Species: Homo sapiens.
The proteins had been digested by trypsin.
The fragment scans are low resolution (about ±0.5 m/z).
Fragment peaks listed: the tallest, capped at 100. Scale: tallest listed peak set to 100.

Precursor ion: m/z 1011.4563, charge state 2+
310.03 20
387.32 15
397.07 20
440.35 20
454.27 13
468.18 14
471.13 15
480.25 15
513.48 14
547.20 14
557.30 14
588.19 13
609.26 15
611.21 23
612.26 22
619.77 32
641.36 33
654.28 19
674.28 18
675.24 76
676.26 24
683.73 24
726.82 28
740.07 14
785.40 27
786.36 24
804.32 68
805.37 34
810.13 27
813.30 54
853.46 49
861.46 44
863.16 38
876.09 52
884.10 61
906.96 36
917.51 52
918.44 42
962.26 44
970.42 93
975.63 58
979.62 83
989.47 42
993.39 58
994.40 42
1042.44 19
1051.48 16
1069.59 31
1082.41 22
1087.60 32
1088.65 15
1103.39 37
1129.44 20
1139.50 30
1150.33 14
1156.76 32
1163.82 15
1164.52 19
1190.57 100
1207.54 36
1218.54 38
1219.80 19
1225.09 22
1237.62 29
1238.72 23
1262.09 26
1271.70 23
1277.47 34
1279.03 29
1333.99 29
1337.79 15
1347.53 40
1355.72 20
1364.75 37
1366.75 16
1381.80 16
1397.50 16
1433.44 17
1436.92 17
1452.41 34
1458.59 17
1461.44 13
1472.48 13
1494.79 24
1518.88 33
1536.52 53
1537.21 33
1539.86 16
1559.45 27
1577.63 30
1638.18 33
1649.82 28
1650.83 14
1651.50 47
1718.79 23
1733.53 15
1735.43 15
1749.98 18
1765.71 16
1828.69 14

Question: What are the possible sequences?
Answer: VGDTLGDSSSSVLEFM(ox)SM(ox)K
Match confidence: 99%

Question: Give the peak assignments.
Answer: 675.24 (y5+); 804.32 (y6+ +E); 917.51 (y7+ +L); 1103.39 (y9+ +SV); 1190.57 (y10+ +S); 1277.47 (y11+ +S); 1364.75 (y12+ +S); 1536.52 (y14+ +GD); 1649.82 (y15+ +L); 876.09 (y16++ +T); 962.26 (y18++ +GD); 1218.54 (b13+); 1347.53 (b14+ +E); 1494.79 (b15+ +F); 468.18 (b5-H2O+); 676.26 (y5+ isotope); 805.37 (y6+ isotope); 1650.83 (y15+ isotope)

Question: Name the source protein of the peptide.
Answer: Bromodomain-containing protein 9 (BRD9, Q9H8M2), residues 475 to 493.

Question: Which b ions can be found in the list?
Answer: b13, b14 and b15.

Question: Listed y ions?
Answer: y5, y6, y7, y9, y10, y11, y12, y14, y15, y16 and y18.